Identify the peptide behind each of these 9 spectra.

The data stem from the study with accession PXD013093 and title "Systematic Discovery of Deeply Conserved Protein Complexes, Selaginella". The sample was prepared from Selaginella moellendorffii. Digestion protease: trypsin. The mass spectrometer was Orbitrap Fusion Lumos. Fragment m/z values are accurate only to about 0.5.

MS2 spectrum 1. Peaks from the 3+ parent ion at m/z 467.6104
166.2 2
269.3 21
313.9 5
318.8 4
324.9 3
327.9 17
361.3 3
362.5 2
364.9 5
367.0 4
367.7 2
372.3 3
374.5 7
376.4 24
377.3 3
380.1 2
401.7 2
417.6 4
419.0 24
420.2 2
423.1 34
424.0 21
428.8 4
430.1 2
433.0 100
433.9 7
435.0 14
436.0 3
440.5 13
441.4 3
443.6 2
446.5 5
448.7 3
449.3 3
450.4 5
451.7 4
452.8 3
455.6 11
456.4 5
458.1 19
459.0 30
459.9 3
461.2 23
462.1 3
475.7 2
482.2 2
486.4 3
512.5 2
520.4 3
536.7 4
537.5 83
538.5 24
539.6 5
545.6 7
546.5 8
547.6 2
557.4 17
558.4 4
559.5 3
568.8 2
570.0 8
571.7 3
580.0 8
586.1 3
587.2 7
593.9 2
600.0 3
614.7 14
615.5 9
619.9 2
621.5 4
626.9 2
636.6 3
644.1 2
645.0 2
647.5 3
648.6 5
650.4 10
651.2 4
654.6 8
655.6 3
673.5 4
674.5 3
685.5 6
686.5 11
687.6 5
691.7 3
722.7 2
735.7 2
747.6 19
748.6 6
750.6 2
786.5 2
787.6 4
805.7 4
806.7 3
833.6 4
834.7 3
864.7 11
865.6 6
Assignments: 269.3 y4²⁺ | 864.7 b8 | 537.5 y4 or y9²⁺ | 865.6 b8 iso1
Shortlist: {"DVILPLVNYNLK": 0.90, "DVILPLNVYNLK": 0.05}
These differ by one swap of neighbours.
Share of listed intensity explained: 15% | Residues whose order the peaks leave open: D1-N8, Y9-K12

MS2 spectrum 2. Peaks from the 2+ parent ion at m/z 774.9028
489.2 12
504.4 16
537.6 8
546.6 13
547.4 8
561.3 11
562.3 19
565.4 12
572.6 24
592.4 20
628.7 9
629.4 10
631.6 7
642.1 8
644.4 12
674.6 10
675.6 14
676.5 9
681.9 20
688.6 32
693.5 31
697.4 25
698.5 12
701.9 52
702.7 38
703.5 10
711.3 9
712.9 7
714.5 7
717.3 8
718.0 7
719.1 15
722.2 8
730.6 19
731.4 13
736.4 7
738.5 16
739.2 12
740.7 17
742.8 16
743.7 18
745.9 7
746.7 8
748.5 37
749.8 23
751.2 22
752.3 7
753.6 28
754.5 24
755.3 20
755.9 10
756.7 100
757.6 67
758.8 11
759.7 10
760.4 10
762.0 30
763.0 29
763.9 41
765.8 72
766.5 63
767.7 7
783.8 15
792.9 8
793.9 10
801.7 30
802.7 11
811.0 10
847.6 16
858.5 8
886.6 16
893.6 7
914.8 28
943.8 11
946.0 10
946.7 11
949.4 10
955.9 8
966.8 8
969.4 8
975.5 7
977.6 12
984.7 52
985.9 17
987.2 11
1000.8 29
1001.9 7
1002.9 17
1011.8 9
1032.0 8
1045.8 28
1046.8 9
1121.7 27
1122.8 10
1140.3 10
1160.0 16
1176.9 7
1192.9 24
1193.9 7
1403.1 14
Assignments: 504.4 y4 | 748.5 y6 +LM | 847.6 y7 +V | 984.7 y8 +H | 1121.7 y9 +H | 1192.9 y10 +A | 746.7 y13²⁺ +VSL | 565.4 b6 | 801.7 b8 +HV | 914.8 b9 +L | 1045.8 b10 +M | 1160.0 b11 +N | 730.6 y6-H2O | 966.8 y8-H2O | 537.6 a6 | 765.8 prec-H2O²⁺ | 802.7 b8 iso1 | 1046.8 b10 iso1 | 1122.8 y9 iso1 | 1193.9 y10 iso1
Shortlist: {"GVSLAHHVLMNQDK": 0.99}
Share of listed intensity explained: 24% | Residues whose order the peaks leave open: V2-L4, Q12-K14

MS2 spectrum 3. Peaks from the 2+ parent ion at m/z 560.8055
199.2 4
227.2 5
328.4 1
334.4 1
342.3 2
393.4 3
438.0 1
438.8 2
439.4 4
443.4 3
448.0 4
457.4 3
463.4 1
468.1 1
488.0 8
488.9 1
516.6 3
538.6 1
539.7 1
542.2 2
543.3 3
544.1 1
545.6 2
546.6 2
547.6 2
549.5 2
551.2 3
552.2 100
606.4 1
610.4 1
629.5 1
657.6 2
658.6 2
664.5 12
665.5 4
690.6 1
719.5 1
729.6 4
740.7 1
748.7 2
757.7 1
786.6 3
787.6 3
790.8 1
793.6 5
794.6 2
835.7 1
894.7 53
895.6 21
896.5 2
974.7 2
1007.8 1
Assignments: 664.5 y5 | 793.6 y6 +E | 894.7 y7 +T | 448.0 y7²⁺ | 227.2 b2 +LL | 457.4 b4 +TE | 549.5 y4-H2O | 439.4 b4-H2O | 199.2 a2 | 552.2 prec-H2O²⁺ | 665.5 y5 iso1 | 794.6 y6 iso1 | 895.6 y7 iso1
Shortlist: {"LLTEPFSWK": 0.95}
Share of listed intensity explained: 74% | Residues whose order the peaks leave open: P5-K9

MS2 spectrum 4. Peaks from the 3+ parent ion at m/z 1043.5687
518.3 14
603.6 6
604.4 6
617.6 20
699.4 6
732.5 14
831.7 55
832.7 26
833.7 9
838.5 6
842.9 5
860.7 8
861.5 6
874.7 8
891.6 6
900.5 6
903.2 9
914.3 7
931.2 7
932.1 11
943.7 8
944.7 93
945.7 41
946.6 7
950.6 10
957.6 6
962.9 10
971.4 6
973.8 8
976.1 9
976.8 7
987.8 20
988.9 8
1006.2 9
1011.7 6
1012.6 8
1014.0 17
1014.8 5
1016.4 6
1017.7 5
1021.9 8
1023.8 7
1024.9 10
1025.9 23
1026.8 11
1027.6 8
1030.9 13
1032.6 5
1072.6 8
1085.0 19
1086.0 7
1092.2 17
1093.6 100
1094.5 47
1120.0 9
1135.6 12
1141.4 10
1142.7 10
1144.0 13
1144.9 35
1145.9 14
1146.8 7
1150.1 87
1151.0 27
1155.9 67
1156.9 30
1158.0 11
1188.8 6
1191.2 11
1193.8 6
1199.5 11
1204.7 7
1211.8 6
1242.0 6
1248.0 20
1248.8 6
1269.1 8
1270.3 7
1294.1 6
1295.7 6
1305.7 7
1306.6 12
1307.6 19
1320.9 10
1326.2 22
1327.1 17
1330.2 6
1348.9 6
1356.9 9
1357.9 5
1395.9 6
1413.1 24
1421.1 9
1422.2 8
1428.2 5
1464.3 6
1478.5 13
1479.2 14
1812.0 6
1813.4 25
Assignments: 518.3 y4 | 617.6 y5 +V | 831.7 y7 +TI | 1155.9 y10 +NPI | 1269.1 y11 +L | 1199.5 y22²⁺ | 603.6 b6 | 732.5 b7 +E | 1204.7 b11 | 1305.7 b12 +T | 931.2 b18²⁺ | 987.8 b19²⁺ +L | 1306.6 b25²⁺ | 1356.9 b26²⁺ +T | 1248.0 b24-H2O²⁺ | 944.7 y8 or b9 | 1150.1 y21²⁺ or b22²⁺ | 832.7 y7 iso1 | 1156.9 y10 iso1 | 1270.3 y11 iso1
Shortlist: {"AFAEALEVIPYTLAENAGLNPITIVTELR": 0.90}
Share of listed intensity explained: 35% | Residues whose order the peaks leave open: A1-L6, V8-Y11, L13-G18, N20-I22, T23-I24, E27-R29

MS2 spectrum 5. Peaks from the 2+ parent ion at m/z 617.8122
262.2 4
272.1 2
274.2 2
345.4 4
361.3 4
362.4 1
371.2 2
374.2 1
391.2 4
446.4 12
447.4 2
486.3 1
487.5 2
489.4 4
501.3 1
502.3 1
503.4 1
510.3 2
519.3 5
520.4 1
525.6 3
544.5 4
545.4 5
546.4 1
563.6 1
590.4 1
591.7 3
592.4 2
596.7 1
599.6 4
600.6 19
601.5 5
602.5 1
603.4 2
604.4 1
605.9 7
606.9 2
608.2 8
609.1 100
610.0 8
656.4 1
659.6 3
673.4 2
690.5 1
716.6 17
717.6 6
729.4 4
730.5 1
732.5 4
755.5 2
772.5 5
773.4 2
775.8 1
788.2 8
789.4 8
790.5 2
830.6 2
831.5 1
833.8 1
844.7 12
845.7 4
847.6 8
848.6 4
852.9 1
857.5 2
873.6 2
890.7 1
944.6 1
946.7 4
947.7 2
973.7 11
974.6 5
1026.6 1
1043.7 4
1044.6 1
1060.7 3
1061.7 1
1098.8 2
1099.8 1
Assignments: 274.2 y2 +VR | 345.4 y3 +A | 446.4 y4 +T | 545.4 y5 +V | 659.6 y6 +N | 716.6 y7 +G | 844.7 y8 +Q | 973.7 y9 +E | 487.5 y9²⁺ | 544.5 y10²⁺ +N | 262.2 b2 +FN | 391.2 b3 +E | 519.3 b4 +Q | 1060.7 b10 | 772.5 b7-NH3 | 1043.7 b10-NH3 | 609.1 prec-H2O²⁺ | 447.4 y4 iso1 | 520.4 b4 iso1 | 546.4 y5 iso1 | 717.6 y7 iso1 | 773.4 b7-NH3 iso1 | 845.7 y8 iso1 | 974.6 y9 iso1 | 1044.6 b10-NH3 iso1 | 1061.7 b10 iso1
Shortlist: {"FNEQGNVTAVR": 0.99}
Share of listed intensity explained: 58% | Residues whose order the peaks leave open: none

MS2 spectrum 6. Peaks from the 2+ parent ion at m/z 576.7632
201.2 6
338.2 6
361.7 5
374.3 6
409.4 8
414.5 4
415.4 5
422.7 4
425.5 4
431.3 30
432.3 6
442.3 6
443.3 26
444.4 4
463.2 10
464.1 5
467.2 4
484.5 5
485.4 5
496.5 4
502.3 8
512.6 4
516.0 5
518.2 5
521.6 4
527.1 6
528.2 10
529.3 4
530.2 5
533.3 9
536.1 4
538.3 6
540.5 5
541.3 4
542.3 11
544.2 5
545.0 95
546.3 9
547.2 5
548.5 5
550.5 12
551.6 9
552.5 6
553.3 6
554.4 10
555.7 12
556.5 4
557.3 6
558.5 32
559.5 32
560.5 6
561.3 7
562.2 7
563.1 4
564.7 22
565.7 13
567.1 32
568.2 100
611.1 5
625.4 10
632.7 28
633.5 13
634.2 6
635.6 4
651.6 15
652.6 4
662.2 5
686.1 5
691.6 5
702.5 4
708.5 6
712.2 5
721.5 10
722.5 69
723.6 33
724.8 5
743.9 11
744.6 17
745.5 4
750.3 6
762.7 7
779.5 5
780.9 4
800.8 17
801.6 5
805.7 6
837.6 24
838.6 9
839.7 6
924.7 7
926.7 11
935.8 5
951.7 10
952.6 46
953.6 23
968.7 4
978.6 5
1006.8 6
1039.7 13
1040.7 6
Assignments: 409.4 y3 +AYR | 538.3 y4 +E | 625.4 y5 +S | 722.5 y6 +P | 837.6 y7 +D | 952.6 y8 +D | 1039.7 y9 +S | 201.2 b2 +LS | 431.3 b4 +DD | 528.2 b5 +P | 744.6 b7 +SE | 978.6 b9 +AY | 568.2 prec-H2O²⁺ | 432.3 b4 iso1 | 529.3 b5 iso1 | 723.6 y6 iso1 | 745.5 b7 iso1 | 838.6 y7 iso1 | 953.6 y8 iso1 | 1040.7 y9 iso1
Shortlist: {"LSDDPSEAYR": 0.99}
Share of listed intensity explained: 37% | Residues whose order the peaks leave open: A8-Y9

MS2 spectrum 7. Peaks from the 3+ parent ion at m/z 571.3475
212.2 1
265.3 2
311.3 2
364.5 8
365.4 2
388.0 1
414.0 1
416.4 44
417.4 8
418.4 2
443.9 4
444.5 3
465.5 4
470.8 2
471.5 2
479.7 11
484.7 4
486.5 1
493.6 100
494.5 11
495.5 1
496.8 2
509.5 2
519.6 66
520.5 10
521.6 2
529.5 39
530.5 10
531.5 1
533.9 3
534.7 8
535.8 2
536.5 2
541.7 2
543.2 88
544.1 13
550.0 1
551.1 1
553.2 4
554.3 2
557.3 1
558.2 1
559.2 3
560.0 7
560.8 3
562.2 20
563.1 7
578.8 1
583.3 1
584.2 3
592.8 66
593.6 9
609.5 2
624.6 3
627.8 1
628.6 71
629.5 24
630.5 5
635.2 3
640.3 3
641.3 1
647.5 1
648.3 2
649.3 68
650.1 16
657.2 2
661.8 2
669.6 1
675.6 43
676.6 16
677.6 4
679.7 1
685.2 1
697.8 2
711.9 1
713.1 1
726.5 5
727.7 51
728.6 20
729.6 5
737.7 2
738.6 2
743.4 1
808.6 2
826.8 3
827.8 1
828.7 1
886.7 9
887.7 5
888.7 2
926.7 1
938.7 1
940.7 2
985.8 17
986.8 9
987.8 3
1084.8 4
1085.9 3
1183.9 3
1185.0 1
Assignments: 416.4 y4 | 529.5 y5 +I | 628.6 y6 +V | 727.7 y7 +V | 364.5 y7²⁺ | 826.8 y8 +V | 940.7 y9 +N | 519.6 y10²⁺ +P | 624.6 y12²⁺ +PL | 737.7 y14²⁺ +LL | 465.5 b4 | 675.6 b6 +PL | 886.7 b8 +PN | 443.9 b8²⁺ | 985.8 b9 +V | 493.6 b9²⁺ | 1084.8 b10 +V | 543.2 b10²⁺ | 1183.9 b11 +V | 592.8 b11²⁺ | 649.3 b12²⁺ +I | 697.8 b13²⁺ +P | 417.4 y4 iso1 | 530.5 y5 iso1 | 629.5 y6 iso1 | 676.6 b6 iso1 | 728.6 y7 iso1 | 827.8 y8 iso1 | 887.7 b8 iso1 | 986.8 b9 iso1 | 1085.9 b10 iso1 | 1185.0 b11 iso1
Shortlist: {"HTLLPLPNVVVIPGSR": 0.99}
Share of listed intensity explained: 78% | Residues whose order the peaks leave open: H1-T2, P5-L6, G14-R16

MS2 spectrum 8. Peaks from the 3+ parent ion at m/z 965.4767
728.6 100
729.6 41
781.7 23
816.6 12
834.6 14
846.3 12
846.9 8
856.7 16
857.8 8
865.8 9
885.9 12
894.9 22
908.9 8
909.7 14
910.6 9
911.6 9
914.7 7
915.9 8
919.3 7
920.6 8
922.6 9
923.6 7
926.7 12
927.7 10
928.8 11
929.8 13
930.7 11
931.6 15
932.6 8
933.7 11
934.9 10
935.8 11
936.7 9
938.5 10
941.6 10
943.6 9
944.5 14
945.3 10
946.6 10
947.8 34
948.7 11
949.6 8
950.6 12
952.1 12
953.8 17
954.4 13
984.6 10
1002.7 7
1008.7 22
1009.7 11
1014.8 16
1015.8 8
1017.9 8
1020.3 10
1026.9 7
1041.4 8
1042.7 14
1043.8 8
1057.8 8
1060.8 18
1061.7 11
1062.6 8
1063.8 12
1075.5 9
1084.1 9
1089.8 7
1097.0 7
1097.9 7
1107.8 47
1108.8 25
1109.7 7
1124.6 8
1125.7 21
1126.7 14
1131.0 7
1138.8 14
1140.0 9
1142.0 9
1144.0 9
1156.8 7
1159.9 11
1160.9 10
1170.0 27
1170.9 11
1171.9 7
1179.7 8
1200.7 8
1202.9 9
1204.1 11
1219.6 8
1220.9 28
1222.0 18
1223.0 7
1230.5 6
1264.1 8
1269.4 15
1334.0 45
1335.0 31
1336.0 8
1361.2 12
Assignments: 728.6 y7 | 856.7 y8 +Q | 1014.8 y10 +GT | 781.7 y15²⁺ | 894.9 y17²⁺ +LI | 909.7 b8 | 1008.7 b9 +V | 1107.8 b10 +V | 1220.9 b11 +L | 1334.0 b12 +I | 1020.3 b19²⁺ | 1089.8 b10-H2O | 729.6 y7 iso1 | 857.8 y8 iso1 | 910.6 b8 iso1 | 1009.7 b9 iso1 | 1015.8 y10 iso1 | 1108.8 b10 iso1 | 1222.0 b11 iso1 | 1335.0 b12 iso1
Shortlist: {"FGFAEDEIVVLIDTDSEGTQPTGANIR": 0.90}
Share of listed intensity explained: 37% | Residues whose order the peaks leave open: F1-I8, D13-E17, G18-T19, P21-R27

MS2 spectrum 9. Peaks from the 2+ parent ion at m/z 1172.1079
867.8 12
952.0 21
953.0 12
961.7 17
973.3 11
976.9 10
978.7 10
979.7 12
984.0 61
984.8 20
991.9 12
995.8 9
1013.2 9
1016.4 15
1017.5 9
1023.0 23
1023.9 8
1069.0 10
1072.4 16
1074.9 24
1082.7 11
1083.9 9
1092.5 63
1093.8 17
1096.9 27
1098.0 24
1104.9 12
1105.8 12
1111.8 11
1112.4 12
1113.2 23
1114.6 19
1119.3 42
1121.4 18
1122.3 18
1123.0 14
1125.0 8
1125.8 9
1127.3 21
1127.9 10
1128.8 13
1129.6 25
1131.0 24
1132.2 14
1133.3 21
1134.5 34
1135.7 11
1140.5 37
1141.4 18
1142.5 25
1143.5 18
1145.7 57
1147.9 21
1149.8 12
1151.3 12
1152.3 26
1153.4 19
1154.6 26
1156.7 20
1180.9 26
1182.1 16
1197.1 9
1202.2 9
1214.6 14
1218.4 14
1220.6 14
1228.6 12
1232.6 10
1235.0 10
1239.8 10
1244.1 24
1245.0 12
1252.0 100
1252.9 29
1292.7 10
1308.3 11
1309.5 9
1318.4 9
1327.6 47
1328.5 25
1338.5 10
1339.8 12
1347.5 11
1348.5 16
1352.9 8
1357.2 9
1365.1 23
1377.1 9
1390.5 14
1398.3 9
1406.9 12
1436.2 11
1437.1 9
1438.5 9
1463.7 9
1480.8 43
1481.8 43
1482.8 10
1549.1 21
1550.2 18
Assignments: 867.8 y8 | 1180.9 y11 +PSE | 1252.0 y12 +A | 1365.1 y13 +I | 1092.5 b11 | 1145.7 b12-H2O | 979.7 b10 or y9-NH3 | 1182.1 y11 iso1 | 1252.9 y12 iso1
Shortlist: {"DIYEADGGSAIAPSEPLALLVNK": 0.90}
Share of listed intensity explained: 18% | Residues whose order the peaks leave open: D1-A10, P13-E15, P16-K23